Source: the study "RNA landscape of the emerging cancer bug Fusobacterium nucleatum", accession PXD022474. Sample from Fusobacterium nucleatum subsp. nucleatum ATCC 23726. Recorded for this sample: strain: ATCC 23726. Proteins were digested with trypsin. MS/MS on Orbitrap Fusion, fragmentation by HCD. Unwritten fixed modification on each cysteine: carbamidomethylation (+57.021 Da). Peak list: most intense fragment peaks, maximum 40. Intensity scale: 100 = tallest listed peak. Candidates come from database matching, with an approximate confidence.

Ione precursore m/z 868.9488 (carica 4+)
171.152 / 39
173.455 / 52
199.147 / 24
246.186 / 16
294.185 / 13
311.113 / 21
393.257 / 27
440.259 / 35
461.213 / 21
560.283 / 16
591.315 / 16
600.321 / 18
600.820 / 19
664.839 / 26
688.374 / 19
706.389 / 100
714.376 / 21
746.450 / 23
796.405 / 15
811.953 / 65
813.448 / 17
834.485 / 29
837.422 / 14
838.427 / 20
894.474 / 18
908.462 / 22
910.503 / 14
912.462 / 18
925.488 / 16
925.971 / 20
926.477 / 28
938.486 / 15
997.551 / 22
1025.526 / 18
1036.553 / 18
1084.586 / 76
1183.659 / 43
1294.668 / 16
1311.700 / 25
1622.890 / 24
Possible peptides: no confident match
Neutral mass: 3471.766 Da